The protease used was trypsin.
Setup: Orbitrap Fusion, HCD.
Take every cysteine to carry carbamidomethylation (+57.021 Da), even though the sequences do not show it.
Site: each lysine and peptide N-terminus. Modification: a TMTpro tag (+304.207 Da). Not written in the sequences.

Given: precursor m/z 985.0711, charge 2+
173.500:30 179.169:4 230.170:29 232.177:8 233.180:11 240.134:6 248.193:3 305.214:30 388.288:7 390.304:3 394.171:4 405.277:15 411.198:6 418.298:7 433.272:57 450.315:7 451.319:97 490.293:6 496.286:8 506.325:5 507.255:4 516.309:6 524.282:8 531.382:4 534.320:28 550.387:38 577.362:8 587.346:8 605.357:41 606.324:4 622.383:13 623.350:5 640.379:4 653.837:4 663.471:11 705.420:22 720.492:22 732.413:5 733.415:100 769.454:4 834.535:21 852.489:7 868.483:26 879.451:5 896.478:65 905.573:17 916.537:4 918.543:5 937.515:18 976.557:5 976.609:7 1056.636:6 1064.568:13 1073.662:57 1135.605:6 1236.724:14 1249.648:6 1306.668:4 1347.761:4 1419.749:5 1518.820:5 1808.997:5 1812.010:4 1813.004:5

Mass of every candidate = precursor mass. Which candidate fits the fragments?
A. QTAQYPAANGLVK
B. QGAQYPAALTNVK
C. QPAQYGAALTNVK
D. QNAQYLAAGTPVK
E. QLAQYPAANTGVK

A, sequence QTAQYPAANGLVK.

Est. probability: 0.99
Assigned peaks: 733.415 = b4 | 451.319 = y1 | 896.478 = b5 | 1073.662 = y8 | 433.272 = b1 | 605.357 = b3 | 550.387 = y2 | 305.214 = whole tag | 534.320 = b2 | 868.483 = a5 | 720.492 = y4 | 705.420 = a4 | 834.535 = y5 | 905.573 = y6 | 405.277 = a1 | 1236.724 = y9 | 1064.568 = b7 | 663.471 = y3 | 524.282 = internal-PAANGL | 577.362 = a3 | 587.346 = b3-H2O | 976.609 = y7 | 1135.605 = b8 | 1249.648 = b9 | 240.134 = internal-PAA | 1056.636 = y8-NH3 | 411.198 = internal-PAANG | 516.309 = b2-H2O | 506.325 = a2 | 976.557 = p-NH3++ | 879.451 = b5-NH3 | 1518.820 = b12 | 1419.749 = b11 | 1306.668 = b10 | 1347.761 = y10-NH3